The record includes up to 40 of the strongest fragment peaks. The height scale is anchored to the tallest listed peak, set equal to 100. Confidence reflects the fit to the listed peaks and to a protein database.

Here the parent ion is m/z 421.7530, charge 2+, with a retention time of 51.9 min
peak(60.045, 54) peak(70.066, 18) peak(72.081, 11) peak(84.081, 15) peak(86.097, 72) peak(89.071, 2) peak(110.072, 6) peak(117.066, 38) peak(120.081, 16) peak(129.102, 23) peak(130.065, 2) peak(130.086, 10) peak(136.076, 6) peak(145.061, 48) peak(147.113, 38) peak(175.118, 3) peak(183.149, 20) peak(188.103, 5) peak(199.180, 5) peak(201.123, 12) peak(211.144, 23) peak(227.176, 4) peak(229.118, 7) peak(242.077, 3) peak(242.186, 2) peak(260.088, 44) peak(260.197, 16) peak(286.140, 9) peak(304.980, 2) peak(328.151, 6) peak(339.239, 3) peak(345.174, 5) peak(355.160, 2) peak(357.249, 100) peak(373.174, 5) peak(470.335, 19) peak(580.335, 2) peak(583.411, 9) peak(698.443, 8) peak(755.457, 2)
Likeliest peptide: SGDLLPLK
How sure: 65%
Also possible: SGDILPLK (30%)
I/L variants: identical fragment masses.
Observed mass: 841.491 Da
Peak annotations for the first candidate: y1 +K 147.113 | y2 +L 260.197 | y3 +P 357.249 | y4 +L 470.335 | y5 +L 583.411 | y6 +D 698.443 | b2 +SG 145.061 | b3 +D 260.088 | b4 +L 373.174 | y1-18 129.102 | y1-17 130.086 | y2-18 242.186 | y3-18 339.239 | b3-18 242.077 | b4-18 355.160 | a1 60.045 | a2 117.066 | a4 345.174 | internal LP-28 183.149 | internal LL-28 199.180 | internal DL-28 201.123 | internal LP 211.144 | internal LL 227.176 | internal DL 229.118 | internal GDL 286.140 | imm. P 70.066 | imm. K-17 84.081 | imm. L/I 86.097

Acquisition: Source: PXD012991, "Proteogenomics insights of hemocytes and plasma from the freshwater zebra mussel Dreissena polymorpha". Sample species: Dreissena polymorpha. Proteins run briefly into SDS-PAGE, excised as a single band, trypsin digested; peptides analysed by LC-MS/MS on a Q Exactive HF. Enzyme used for proteolysis: trypsin.